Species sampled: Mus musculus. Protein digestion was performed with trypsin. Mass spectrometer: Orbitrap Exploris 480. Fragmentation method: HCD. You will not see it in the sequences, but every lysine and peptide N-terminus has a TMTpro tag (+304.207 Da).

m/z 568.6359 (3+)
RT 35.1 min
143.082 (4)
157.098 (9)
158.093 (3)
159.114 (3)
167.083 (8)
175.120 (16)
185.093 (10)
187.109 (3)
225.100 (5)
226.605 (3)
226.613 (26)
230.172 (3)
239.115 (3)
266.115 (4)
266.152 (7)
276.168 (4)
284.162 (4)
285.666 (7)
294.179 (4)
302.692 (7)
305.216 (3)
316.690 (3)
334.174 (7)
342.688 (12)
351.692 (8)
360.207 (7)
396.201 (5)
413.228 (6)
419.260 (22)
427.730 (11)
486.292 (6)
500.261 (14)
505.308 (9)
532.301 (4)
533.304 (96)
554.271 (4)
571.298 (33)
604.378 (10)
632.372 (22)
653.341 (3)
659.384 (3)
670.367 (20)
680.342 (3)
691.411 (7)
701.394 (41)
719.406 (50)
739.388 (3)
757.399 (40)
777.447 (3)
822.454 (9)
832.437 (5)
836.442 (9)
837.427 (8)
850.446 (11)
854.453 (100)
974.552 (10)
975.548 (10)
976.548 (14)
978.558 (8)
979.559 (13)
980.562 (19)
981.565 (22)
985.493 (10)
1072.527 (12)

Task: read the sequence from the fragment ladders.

The 3+ precursor ion, m/z 568.6359, has neutral mass 1702.886 Da.

From the C-terminus, the y series, with water plus one proton (19.018) as its origin:
y1 175.120: +156.102 = R
y2 276.168: +101.048 = T
y3 413.228: +137.060 = H
y4 500.261: +87.033 = S
y5 571.298: +71.037 = A
y6 670.367: +99.069 = V
y7 757.399: +87.032 = S
y8 854.453: +97.054 = P
y9 985.493: +131.040 = M
y10 1072.527: +87.034 = S
Last y ion to whole peptide (MH+): 631.37 = residues not identified by this step

b series, read from the N-terminus, beginning at a proton (1.007):
b1 419.260: +418.253 = N with the terminal +304.21
b2 533.304: +114.044 = N
b3 632.372: +99.068 = V
b4 719.406: +87.034 = S
b5 850.446: +131.040 = M

The matching peptide is NNVSMPSVASHTR; 1702.875 Da is its calculated mass.

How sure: almost certain, 99%
Ion assignments: 175.120 (y1); 276.168 (y2); 413.228 (y3); 500.261 (y4); 571.298 (y5); 670.367 (y6); 757.399 (y7); 854.453 (y8); 427.730 (y8++); 985.493 (y9); 1072.527 (y10); 419.260 (b1); 533.304 (b2); 632.372 (b3); 719.406 (b4); 850.446 (b5); 158.093 (y1-NH3); 396.201 (y3-NH3); 554.271 (y5-NH3); 653.341 (y6-NH3); 739.388 (y7-H2O); 836.442 (y8-H2O); 837.427 (y8-NH3); 701.394 (b4-H2O); 832.437 (b5-H2O); 505.308 (a2); 604.378 (a3); 691.411 (a4); 822.454 (a5); 157.098 (int PS-CO); 159.114 (int VS-CO); 167.083 (int PS-H2O); 185.093 (int PS); 187.109 (int VS); 225.100 (int SH); 239.115 (int HT); 266.152 (int PSV-H2O); 284.162 (int PSV); 305.216 (cleaved tag)